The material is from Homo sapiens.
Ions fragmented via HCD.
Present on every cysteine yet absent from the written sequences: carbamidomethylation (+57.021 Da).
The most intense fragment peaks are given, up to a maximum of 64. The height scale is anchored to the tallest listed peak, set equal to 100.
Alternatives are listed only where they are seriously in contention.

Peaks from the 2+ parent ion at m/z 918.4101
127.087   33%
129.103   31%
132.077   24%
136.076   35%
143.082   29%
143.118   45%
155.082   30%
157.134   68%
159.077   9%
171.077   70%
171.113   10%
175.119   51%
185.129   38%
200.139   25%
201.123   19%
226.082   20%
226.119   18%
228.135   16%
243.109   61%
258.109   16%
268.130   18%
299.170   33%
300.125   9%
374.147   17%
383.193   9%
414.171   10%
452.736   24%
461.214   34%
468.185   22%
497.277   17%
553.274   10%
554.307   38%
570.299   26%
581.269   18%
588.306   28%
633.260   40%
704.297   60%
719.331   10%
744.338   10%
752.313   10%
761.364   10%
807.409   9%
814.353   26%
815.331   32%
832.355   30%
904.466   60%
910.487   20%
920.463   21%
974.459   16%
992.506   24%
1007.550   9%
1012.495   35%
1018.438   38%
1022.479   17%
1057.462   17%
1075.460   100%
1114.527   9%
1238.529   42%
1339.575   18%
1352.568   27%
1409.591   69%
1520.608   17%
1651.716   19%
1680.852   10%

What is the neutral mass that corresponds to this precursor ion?
1834.806 Da, found by subtracting 1.00728 from the m/z and multiplying the difference by 2.

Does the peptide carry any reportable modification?
Yes, specifically deamidation on N13.

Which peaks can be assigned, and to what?
y4	461.214
y6 +GN[Deamidated]	633.260
y7 +A	704.297
y8 +Q	832.355
y9 +W	1018.438
y10 +G	1075.460
y11 +Y	1238.529
y12 +N	1352.568
y13 +G	1409.591
y15 +NQ	1651.716
b2 +AI	185.129
b3 +N	299.170
b7	761.364
y8-H2O	814.353
y8-NH3	815.331
y10-H2O	1057.462
y14-NH3	1520.608
b6-NH3	581.269
b7-NH3	744.338
b10-H2O	1114.527
a2	157.134
SA internal	159.077
IN-CO internal	200.139
IN internal	228.135
NQ internal	243.109
NQGN internal	414.171
immonium Y	136.076

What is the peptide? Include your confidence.
  AINQGNYGWQAGN[Deamidated]HSAF 0.99

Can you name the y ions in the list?
y4, y6, y7, y8, y9, y10, y11, y12, y13 and y15.